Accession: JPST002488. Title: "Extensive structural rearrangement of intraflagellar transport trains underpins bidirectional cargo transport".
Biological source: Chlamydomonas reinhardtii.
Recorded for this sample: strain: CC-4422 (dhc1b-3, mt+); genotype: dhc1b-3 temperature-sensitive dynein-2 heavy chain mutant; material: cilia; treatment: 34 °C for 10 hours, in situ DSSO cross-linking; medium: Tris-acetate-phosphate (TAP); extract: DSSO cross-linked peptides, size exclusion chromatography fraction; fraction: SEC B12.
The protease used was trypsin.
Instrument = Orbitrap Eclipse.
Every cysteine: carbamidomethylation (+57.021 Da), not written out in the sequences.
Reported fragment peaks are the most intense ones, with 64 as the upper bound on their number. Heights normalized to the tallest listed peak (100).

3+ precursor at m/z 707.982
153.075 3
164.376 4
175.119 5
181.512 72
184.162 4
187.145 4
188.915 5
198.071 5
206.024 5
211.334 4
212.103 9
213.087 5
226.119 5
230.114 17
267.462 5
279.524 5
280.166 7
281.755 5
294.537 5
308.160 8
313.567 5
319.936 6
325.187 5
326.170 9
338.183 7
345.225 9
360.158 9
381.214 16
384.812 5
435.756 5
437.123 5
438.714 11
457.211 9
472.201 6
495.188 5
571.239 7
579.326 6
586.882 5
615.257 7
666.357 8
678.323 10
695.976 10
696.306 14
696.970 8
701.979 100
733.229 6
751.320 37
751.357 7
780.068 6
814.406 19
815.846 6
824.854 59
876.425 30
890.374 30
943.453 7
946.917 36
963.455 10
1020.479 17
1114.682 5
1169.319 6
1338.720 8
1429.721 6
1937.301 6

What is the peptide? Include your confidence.
QTLMFDDNHGSPTSMDVAR (prob. 99%)

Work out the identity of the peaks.
y1 at 175.119, b2-H2O at 212.103, b2-NH3 at 213.087, b2 at 230.114, b3-H2O at 325.187, b3-NH3 at 326.170, y3 at 345.225, y8++ at 438.714, b4-NH3 at 457.211, b10-H2O++ at 571.239, y6 at 678.323, parent-H2O+++ at 701.979, y14++ at 751.320, y15-H2O++ at 815.846, y15++ at 824.854, y8 at 876.425, y16++ at 890.374, y17++ at 946.917, y9 at 963.455, y10 at 1020.479

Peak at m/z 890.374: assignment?
m/z 890.374 is identified as y16++, representing the last 16 residues (MFDDNHGSPTSMDVAR), charge 2+.

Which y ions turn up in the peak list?
y1, y3, y6, y8, y9, y10, y14, y15, y16 and y17.

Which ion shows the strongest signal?
The peak at m/z 701.979 is the ion parent-H2O+++, which here means the whole peptide after loss of water.